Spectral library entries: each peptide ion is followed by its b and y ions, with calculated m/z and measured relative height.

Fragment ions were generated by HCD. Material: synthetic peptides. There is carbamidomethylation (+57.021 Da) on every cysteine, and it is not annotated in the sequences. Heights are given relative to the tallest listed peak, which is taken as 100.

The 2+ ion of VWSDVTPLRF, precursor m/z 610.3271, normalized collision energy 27
166.086	2	y1+
286.155	31	b2+
373.187	3	b3+
488.214	5	b4+
532.324	17	y4+
560.793	5	y9++
587.282	2	b5+
633.372	25	y5+
688.330	1	b6+
732.440	13	y6+
847.467	15	y7+
934.499	100	y8+
1120.579	5	y9+

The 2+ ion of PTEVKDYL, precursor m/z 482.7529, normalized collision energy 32
132.102	81	y1+
199.108	64	b2+
295.165	27	y2+
328.150	41	b3+
335.674	21	b6++
417.206	24	b7++
427.219	31	b4+
538.287	100	y4+
637.356	57	y5+
670.341	30	b6+
766.398	36	y6+
833.404	13	b7+
867.446	71	y7+

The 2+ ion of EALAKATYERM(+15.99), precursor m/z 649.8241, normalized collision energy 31
166.053	54	y1+
201.087	47	b2+
314.171	53	b3+
322.154	10	y2+
385.208	19	b4+
451.197	7	y3+
457.724	24	y7++
493.242	31	y8++
549.784	26	y9++
567.301	14	b10++
584.340	20	b6+
585.303	19	y10++
614.260	14	y4+
685.388	6	b7+
715.308	48	y5+
786.345	100	y6+
914.440	45	y7+
985.477	32	y8+
1098.561	8	y9+

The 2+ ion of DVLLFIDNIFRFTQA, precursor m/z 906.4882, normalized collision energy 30
215.103	54	b2+
218.114	14	y2+
319.161	5	y3+
328.187	100	b3+
441.271	39	b4+
466.230	2	y4+
588.339	17	b5+
622.331	18	y5+
701.423	4	b6+
769.399	29	y6+
882.483	8	y7+
930.493	4	b8+
996.526	19	y8+
1043.577	4	b9+
1111.553	42	y9+
1224.637	42	y10+
1346.747	11	b11+
1371.706	42	y11+
1484.790	12	y12+
1594.863	9	b13+